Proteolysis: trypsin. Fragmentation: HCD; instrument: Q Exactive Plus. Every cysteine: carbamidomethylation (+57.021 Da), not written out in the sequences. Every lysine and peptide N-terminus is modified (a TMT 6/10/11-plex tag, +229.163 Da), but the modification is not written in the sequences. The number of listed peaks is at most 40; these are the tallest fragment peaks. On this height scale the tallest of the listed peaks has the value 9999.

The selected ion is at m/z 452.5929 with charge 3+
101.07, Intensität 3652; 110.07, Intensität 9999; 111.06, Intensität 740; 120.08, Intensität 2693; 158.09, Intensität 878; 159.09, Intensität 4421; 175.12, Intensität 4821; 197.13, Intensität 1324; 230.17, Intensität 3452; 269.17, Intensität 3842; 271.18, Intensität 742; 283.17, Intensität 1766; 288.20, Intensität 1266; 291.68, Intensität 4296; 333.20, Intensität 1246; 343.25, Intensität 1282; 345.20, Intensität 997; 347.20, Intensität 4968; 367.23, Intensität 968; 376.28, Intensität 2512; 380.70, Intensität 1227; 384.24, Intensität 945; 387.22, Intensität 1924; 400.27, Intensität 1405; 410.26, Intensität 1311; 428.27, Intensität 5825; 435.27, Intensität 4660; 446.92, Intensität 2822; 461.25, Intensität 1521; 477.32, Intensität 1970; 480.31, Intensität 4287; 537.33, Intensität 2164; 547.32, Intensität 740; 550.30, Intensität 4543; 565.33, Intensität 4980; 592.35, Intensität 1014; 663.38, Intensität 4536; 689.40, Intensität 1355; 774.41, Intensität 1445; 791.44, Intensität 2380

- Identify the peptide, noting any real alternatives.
  PTHQLDFLR (very high)

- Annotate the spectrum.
  110.07 is immonium H; 428.27 is b2; 565.33 is b3; 347.20 is b4^2; 175.12 is y1; 435.27 is y3; 550.30 is y4; 663.38 is y5; 101.07 is immonium Q; 230.17 is cleaved tag; 446.92 is precursor-NH3^3; 120.08 is immonium F; 791.44 is y6; 537.33 is a3; 387.22 is y6-H2O^2; 283.17 is b3^2; 461.25 is b6^2; 774.41 is y6-NH3; 400.27 is a2; 410.26 is b2-H2O; 288.20 is y2; 158.09 is y1-NH3; 271.18 is y2-NH3; 547.32 is b3-H2O

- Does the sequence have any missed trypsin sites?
  No missed cleavages.

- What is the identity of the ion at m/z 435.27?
  The signal at m/z 435.27 is annotated y3: the last 3 residues (FLR), charge 1+.

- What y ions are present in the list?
  y1, y2, y3, y4, y5 and y6.